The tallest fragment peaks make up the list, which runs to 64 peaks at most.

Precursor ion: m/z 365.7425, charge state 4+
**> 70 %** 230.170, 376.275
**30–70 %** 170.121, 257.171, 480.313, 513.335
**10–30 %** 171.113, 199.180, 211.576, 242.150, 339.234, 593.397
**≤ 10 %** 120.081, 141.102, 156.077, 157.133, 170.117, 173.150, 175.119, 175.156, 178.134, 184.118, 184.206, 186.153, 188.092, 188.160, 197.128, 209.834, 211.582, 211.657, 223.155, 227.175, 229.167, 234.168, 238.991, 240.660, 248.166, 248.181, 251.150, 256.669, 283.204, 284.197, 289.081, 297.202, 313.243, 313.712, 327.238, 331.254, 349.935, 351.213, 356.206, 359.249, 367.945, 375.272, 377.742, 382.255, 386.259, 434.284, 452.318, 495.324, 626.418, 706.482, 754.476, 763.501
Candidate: [TMT6plex]-HLLLGAIHK[TMT6plex]
Est. probability: 99%
Other candidates: none close
Modifications: a TMT 6/10/11-plex tag on the N-terminus and a TMT 6/10/11-plex tag on K9 | Chemical formula: C63[13C]8H120N16[15N]2O14 | Calculated mass: 1458.9440 Da | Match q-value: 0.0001 | Species: Mus musculus | Order not shown by the fragments: none
Fragment matches: 171.113 -> internal LG; 184.118 -> b1^2; 199.180 -> internal LL-CO; 223.155 -> internal IH-CO; 227.175 -> internal LL; 230.170 -> tag ion; 240.660 -> b2^2; 242.150 -> internal LGA; 251.150 -> internal IH; 257.171 -> y2^2; 284.197 -> internal LLG; 297.202 -> b3^2; 313.712 -> y3^2; 339.234 -> a1; 359.249 -> y1-NH3; 376.275 -> y1; 377.742 -> y5^2; 382.255 -> b5^2; 434.284 -> y6^2; 452.318 -> a2; 480.313 -> b2; 495.324 -> y2-H2O; 513.335 -> y2; 593.397 -> b3; 626.418 -> y3; 706.482 -> b4; 754.476 -> y5; 763.501 -> b5

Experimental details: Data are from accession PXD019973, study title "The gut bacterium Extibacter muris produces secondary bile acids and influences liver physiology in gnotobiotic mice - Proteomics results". The sample derives from Mus musculus. Proteolytic enzyme: trypsin. For these measurements the instrument was Q Exactive HF.